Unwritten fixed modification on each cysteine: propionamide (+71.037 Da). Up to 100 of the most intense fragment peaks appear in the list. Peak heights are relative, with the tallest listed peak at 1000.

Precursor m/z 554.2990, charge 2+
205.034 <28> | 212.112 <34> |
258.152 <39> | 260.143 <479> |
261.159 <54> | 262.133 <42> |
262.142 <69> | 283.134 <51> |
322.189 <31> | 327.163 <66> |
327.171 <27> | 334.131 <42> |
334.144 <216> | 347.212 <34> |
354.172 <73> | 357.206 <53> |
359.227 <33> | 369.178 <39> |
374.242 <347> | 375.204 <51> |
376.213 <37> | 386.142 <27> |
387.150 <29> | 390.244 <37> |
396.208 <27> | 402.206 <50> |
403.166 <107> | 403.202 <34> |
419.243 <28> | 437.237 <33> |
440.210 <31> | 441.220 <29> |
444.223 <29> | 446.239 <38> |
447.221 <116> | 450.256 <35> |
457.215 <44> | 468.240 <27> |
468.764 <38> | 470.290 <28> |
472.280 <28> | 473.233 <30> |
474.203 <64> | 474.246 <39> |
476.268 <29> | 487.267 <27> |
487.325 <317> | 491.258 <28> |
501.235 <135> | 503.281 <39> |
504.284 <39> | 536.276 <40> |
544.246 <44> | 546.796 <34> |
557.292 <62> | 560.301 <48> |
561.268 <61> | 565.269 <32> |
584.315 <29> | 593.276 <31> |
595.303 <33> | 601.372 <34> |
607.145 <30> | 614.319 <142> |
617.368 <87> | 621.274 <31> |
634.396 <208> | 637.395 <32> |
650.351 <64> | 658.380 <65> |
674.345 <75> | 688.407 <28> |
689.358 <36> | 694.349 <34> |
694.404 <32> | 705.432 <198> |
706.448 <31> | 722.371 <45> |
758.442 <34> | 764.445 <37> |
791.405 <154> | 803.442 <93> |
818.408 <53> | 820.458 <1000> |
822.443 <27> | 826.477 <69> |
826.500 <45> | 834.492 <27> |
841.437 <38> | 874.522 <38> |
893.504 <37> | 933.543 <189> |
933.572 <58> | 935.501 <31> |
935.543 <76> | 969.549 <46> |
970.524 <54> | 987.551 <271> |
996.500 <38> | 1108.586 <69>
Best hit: CLDAFLNLK, probability 99%
Modified residues: only the fixed ones
Error: +3.6 ppm
Intensity explained: 43%
Bond coverage: 6 of 8
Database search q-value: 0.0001
Protein's organism: Homo sapiens
Precursor neutral mass: 1106.583 Da
Fragment ions: y7 at 820.458, a2 at 260.143, y3 at 374.242, y4 at 487.325, y5 at 634.396, y6 at 705.432, y8 at 933.543, b3 at 403.166, y5-NH3 at 617.368, b4 at 474.203, FL internal at 261.159, FLN internal at 375.204, AFLN internal at 446.239, a5 at 593.276, b5 at 621.274, y6-NH3 at 688.407

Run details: The specimen is from Homo sapiens. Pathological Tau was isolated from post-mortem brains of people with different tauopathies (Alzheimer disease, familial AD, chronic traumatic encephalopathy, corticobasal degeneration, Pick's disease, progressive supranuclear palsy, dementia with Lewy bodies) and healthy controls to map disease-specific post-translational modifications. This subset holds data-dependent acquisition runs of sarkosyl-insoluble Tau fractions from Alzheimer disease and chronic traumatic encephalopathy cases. The digest was prepared with trypsin. Tandem mass spectra were obtained on timsTOF Pro.